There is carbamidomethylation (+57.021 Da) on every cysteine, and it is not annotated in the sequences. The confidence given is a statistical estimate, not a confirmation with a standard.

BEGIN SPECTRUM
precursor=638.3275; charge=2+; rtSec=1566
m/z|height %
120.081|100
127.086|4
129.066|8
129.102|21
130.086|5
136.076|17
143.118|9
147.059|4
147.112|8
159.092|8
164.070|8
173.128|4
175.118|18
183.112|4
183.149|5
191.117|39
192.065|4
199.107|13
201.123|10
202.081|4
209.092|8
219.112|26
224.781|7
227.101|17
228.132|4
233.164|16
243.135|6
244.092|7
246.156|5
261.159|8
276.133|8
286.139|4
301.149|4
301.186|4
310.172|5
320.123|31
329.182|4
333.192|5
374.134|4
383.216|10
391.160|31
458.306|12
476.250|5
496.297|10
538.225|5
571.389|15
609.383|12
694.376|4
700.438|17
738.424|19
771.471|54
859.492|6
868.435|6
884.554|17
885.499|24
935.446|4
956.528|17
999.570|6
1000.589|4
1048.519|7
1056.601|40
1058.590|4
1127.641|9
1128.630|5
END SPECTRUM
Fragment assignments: 175.12 y(1), 246.16 y(2), 383.22 y(3), 496.30 y(4), 609.38 y(5), 738.42 y(6), 885.50 y(7), 956.53 y(8), 192.07 b(1), 320.12 b(2), 391.16 b(3), 538.23 b(4), 374.13 b(3)-17, 164.07 a(1), 120.08 imm. F, 136.08 imm. Y
Proposed sequence: (fo)-YQAFELIHAR
ID confidence: 0.85
Modified residues: formylation on the N-terminus | Elemental formula: C59H86N16O16 | Monoisotopic mass: 1274.6408 Da | Error: -0.3 ppm | Bonds covered: 9 of 9 | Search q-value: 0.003 | Observed mass: 1274.640 Da | Residues whose order the peaks leave open: none

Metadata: The sample originates from Arabidopsis thaliana. Cleavage enzyme: trypsin. Instrument and fragmentation method: LTQ, HCD.